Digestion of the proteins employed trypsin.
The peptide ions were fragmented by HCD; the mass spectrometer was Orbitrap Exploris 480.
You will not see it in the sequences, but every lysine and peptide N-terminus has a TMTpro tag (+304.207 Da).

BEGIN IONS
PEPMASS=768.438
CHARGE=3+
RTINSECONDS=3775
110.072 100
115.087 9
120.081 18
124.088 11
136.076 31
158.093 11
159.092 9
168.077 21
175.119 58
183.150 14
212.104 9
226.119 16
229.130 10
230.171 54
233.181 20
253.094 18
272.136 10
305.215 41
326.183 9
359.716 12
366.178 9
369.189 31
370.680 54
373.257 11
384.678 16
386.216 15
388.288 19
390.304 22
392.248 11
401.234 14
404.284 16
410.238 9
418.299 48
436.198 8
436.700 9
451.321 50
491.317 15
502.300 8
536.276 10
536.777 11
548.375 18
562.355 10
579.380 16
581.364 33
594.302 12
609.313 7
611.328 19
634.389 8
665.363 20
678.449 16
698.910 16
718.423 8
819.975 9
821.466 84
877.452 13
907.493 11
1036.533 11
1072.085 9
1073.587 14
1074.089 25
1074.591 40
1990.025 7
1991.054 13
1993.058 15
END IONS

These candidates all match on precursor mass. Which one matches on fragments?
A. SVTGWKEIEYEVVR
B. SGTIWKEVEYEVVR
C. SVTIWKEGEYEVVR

(A)
The b and y ions that match come to 11 for A, 6 for B and 7 for C.

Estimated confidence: secure
Peaks accounted for:
m/z 136.076: imm(Y)
m/z 158.093: y1-NH3
m/z 159.092: imm(W)
m/z 175.119: y1
m/z 305.215: intact tag
m/z 373.257: y3
m/z 392.248: b1
m/z 491.317: b2
m/z 502.300: y4
m/z 634.389: b6^2+
m/z 665.363: y5
m/z 698.910: b7^2+
m/z 819.975: b9^2+
m/z 907.493: y7
m/z 1036.533: y8